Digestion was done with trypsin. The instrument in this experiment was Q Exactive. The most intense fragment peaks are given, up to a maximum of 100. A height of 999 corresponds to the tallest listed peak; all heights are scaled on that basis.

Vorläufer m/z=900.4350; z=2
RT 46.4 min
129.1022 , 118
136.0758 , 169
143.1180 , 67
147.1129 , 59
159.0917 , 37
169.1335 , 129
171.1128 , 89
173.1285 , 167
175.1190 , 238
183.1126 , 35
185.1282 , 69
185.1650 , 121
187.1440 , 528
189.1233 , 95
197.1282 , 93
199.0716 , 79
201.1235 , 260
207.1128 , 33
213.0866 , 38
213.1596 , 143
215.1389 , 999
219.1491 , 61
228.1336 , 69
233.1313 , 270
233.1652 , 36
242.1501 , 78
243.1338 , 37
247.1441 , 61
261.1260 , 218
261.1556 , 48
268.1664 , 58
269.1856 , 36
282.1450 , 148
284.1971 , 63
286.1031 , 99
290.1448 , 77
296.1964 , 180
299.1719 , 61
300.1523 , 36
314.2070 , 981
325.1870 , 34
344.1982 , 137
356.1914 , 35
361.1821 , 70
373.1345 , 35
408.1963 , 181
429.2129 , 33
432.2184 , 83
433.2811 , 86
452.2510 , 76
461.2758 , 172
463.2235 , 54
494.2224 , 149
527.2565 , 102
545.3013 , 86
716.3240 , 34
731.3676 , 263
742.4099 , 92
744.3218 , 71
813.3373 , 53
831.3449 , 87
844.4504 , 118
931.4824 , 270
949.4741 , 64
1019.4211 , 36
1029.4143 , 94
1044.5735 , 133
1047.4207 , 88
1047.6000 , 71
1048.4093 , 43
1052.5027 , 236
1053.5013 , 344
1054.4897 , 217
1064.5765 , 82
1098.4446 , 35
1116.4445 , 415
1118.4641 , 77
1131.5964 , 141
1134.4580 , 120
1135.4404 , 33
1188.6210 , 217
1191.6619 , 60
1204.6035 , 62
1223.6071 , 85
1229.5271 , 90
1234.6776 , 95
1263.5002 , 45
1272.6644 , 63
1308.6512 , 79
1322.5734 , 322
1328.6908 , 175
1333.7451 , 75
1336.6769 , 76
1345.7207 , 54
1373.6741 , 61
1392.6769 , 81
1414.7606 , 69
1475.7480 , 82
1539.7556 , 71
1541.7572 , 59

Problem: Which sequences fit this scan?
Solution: M(ox)LFGM(ox)GSLSLGELAGER, very high

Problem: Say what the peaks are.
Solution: y1 175.1190 | b2-CH4SO 197.1282 | a2 233.1313 | b2 261.1260 | b3-CH4SO 344.1982 | y3 361.1821 | b3 408.1963 | y4 432.2184 | y5 545.3013 | y7 731.3676 | y8 844.4504 | y9 931.4824 | y10 1044.5735 | y11 1131.5964 | y12 1188.6210 | y14 1392.6769 | y15-CH4SO 1475.7480 | y15 1539.7556

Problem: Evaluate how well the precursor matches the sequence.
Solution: m/z calculated: 900.4370. Resulting error: -2.2 ppm.

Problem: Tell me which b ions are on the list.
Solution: b2 and b3.

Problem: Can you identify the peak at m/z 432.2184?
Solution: Peak m/z 432.2184 -> y4: the last 4 residues (AGER), charge 1+.